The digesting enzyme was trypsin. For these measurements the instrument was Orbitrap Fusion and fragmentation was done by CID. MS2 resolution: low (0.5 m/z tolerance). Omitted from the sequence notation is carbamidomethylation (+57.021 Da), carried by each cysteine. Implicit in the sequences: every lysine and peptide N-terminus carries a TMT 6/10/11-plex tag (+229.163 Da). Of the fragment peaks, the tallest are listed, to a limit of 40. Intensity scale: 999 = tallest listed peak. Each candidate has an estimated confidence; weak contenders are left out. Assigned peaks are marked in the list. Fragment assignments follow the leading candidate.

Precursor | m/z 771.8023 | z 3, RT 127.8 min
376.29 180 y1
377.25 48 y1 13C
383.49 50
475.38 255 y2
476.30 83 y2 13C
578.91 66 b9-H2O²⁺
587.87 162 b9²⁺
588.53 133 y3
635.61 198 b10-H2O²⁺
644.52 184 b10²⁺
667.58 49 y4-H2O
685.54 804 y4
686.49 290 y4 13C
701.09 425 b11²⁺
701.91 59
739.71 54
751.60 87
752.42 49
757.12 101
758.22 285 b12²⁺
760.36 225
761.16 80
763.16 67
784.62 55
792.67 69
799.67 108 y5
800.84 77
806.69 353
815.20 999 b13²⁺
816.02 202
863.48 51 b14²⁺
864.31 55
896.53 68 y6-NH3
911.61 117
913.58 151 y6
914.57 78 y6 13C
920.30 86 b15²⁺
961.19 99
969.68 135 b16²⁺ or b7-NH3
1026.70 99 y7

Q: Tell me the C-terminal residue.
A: Lysine, i.e. K.

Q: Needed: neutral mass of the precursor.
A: 2312.385 Da, calculated as (m/z − 1.00728) × 3.

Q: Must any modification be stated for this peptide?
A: No.

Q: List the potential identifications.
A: RESVLTATSILNNPIVK
Est. probability: 99%

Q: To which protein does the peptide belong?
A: DBIRD complex subunit ZNF326 (ZNF326, Q5BKZ1), residues 443 to 459.